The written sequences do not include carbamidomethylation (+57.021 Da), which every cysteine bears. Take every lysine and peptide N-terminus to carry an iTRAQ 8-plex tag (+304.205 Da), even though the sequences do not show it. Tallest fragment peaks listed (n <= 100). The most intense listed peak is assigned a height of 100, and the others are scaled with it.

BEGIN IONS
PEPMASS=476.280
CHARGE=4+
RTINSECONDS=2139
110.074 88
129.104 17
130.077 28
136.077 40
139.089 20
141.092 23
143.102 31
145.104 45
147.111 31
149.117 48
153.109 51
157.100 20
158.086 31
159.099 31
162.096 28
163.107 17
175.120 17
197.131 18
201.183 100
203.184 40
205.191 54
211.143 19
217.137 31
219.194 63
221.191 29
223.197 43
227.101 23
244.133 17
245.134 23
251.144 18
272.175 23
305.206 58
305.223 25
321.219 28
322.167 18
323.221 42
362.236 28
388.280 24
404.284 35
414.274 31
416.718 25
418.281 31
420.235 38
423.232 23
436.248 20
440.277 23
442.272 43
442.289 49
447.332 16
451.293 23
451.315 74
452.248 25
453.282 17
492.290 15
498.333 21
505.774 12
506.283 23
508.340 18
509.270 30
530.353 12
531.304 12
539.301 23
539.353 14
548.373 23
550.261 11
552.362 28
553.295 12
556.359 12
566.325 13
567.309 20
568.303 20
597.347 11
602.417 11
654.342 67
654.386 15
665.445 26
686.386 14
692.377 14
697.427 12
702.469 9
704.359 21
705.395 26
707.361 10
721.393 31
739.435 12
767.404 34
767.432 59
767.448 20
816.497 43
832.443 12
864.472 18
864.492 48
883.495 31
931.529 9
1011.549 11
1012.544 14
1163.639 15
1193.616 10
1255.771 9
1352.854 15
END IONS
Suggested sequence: HPDLPFPEITK, 99%
Theoretical neutral mass: 1901.0872 Da; Cleavages seen: 8 of 10; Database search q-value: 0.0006; Protein: HMG box domain-containing protein (HMG20B, A0ABI8AQ84); Observed mass: 1901.091 Da; Stretches of unproven order: P2-D3, P7-E8
Assigned peaks: a1 = 414.274; b1 = 442.272; y1 = 451.315; b6 2+ = 506.283; y2 = 552.362; b3 = 654.342; y3 = 665.445; a4 = 739.435; b4 = 767.432; b5 = 864.492; b6 = 1011.549; b6 iso1 = 1012.544

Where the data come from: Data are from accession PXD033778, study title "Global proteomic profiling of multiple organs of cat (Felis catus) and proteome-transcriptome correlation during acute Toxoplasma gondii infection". Taxonomy: Felis catus. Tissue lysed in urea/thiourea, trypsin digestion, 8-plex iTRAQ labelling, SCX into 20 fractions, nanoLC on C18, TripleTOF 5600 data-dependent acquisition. Recorded for this sample: time: 7 days post-infection. Protease used: trypsin. The mass spectrometer was TripleTOF 5600.